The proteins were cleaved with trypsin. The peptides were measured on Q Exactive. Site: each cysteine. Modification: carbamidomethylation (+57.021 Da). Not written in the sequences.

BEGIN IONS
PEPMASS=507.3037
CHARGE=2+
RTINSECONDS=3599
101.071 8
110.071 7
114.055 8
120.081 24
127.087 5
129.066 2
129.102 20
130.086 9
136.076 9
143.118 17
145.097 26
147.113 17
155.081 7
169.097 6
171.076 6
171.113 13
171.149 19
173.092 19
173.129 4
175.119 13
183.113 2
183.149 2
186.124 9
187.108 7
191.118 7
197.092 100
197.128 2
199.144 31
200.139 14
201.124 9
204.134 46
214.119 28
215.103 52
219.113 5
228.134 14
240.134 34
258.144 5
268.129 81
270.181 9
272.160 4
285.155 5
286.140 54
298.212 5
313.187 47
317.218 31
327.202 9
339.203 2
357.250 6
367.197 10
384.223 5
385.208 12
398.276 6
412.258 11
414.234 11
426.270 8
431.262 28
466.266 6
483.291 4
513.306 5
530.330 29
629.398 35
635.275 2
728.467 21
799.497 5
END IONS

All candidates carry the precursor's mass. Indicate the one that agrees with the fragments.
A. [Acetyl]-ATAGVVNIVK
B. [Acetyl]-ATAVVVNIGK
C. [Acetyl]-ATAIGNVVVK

[Acetyl]-ATAVVVNIGK (B). Series b and y, matched ions: 6 for A, 12 for B and 6 for C.

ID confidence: 0.99
Matched peaks:
m/z 114.055: b(1)
m/z 129.102: y(1)-18
m/z 130.086: y(1)-17
m/z 143.118: int AV-28
m/z 145.097: int TA-28
m/z 147.113: y(1)
m/z 155.081: int TA-18
m/z 171.113: int AV
m/z 171.149: int VV-28
m/z 173.092: int TA
m/z 186.124: y(2)-18
m/z 187.108: a(2)
m/z 197.092: b(2)-18
m/z 199.144: int VV
m/z 200.139: int NI-28
m/z 204.134: y(2)
m/z 214.119: int VN
m/z 215.103: b(2)
m/z 228.134: int NI
m/z 258.144: a(3)
m/z 268.129: b(3)-18
m/z 270.181: int AVV
m/z 272.160: int TAV
m/z 285.155: int NIG
m/z 286.140: b(3)
m/z 298.212: int VVV
m/z 313.187: int VVN
m/z 317.218: y(3)
m/z 327.202: int VNI
m/z 367.197: b(4)-18
m/z 384.223: int VNIG
m/z 385.208: b(4)
m/z 412.258: int VVVN
m/z 414.234: y(4)-17
m/z 426.270: int VVNI
m/z 431.262: y(4)
m/z 466.266: b(5)-18
m/z 513.306: y(5)-17
m/z 530.330: y(5)
m/z 629.398: y(6)
m/z 728.467: y(7)
m/z 799.497: y(8)